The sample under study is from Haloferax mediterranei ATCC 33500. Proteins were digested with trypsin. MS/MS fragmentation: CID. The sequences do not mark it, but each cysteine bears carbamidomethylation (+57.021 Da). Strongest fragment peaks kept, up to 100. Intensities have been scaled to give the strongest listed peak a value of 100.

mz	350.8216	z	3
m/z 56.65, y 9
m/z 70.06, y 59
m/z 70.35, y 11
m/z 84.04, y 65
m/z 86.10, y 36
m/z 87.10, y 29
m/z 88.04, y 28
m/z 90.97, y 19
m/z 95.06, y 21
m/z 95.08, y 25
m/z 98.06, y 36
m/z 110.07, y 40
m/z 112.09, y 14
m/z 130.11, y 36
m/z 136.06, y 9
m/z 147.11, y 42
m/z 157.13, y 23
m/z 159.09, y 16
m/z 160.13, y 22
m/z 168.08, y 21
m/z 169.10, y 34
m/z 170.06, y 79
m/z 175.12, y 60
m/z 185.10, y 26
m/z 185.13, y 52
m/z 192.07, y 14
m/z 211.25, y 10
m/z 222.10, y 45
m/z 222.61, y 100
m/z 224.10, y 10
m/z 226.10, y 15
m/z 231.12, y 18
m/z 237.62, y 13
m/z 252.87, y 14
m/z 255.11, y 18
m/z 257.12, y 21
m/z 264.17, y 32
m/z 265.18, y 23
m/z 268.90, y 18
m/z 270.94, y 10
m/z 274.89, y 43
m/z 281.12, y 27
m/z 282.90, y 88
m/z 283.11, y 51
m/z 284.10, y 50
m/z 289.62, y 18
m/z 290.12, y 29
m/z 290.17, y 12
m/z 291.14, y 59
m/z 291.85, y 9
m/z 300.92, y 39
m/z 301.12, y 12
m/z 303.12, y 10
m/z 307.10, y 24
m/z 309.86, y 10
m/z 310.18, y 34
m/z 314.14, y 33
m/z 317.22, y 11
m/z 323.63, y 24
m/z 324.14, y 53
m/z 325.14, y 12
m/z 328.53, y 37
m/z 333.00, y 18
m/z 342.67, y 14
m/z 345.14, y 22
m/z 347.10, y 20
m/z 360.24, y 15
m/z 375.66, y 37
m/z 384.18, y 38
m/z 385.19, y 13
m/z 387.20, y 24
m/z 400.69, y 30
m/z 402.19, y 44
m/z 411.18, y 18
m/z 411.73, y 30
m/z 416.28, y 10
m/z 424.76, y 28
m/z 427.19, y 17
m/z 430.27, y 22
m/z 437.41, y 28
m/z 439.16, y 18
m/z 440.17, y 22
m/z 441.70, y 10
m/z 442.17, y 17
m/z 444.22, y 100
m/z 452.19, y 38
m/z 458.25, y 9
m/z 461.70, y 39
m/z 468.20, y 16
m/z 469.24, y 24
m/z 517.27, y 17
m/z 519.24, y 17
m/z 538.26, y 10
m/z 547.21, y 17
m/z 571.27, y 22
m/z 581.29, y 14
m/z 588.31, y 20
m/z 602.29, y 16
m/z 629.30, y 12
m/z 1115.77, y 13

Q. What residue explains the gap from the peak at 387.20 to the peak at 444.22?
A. Peak-to-peak difference 57.02; matches glycine (G), residue mass 57.02.

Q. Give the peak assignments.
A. 175.12: y1; 387.20: y3; 444.22: y4; 222.61: y4++; 581.29: y5; 291.14: y5++; 384.18: y6++; 441.70: y7++; 185.10: y3-H2O++; 427.19: y4-NH3; 375.66: y6-NH3++; 461.70: y8-NH3++; 323.63: b6-H2O++; 84.04: a1; 345.14: p-NH3+++; 70.06: immonium P; 88.04: immonium D; 110.07: immonium H; 112.09: immonium R-NH3; 159.09: immonium W

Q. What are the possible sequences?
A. [Gln->pyro-Glu]-QGDWHGPDR (good)

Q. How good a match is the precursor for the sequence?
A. Since the calculated m/z is 350.8178, the error works out to +10.9 ppm.